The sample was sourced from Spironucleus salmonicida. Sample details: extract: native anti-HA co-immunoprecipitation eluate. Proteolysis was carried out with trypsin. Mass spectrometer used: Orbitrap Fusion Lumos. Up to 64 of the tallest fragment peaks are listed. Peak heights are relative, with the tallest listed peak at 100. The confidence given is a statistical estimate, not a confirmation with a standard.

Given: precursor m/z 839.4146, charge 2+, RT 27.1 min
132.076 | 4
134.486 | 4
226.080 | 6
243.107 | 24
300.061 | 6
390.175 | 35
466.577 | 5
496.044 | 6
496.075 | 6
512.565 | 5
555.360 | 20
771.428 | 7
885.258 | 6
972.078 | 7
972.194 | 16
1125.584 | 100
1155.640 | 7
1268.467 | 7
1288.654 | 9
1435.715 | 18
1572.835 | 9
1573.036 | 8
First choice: NQFYPEQTDGILPR [90%]
Modified residues: none
Theoretical neutral mass: 1676.8158 Da
Explained intensity: 69%
Bonds covered: 5 of 13
Protein: Kinesin-like protein (SS50377_16799, V6LG00)
Organism: Spironucleus salmonicida
Neutral mass: 1676.815 Da
Explained peaks: 555.36 [y5], 771.43 [y7], 1125.58 [y10], 1288.65 [y11], 1435.72 [y12], 243.11 [b2], 390.18 [b3], 226.08 [b2-NH3]